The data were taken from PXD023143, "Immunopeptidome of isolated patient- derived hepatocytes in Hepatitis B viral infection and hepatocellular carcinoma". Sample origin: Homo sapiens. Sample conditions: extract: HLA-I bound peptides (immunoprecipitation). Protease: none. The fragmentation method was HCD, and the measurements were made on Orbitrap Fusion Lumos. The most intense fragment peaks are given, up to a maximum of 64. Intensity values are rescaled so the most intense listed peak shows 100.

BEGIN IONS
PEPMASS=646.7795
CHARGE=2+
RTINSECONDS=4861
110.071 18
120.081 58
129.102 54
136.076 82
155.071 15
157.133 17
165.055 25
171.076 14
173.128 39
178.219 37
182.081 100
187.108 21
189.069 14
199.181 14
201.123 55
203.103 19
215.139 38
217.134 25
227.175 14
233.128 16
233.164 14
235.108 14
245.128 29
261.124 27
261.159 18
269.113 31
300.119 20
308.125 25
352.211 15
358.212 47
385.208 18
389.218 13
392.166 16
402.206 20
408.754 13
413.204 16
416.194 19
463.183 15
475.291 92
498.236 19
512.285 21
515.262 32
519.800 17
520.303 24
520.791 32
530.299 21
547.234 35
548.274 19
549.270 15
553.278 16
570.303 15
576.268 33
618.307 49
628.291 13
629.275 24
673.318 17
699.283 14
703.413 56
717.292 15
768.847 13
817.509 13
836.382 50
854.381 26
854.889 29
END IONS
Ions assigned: 182.08 = y1; 269.11 = y2; 717.29 = y6; 261.12 = b2; 463.18 = b4; 576.27 = b5; 673.32 = b6; 836.38 = b7; 308.13 = y3-H2O; 699.28 = y6-H2O; 233.13 = a2; 548.27 = a5; 300.12 = internal-PSD; 392.17 = internal-PYM; 413.20 = internal-PSDL; 136.08 = imm(Y)
Peptide candidates:
  YPSDLPYMGSY, probability 0.99
Mods: none
Chemical formula: C60H81N11O19S
Backbone bonds with an ion: 7 of 10
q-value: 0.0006
Protein match: Transcriptional regulator ERG (ERG, P11308)
Neutral mass: 1291.544 Da
Residues whose order the peaks leave open: Y1-P2, S3-D4, M8-G9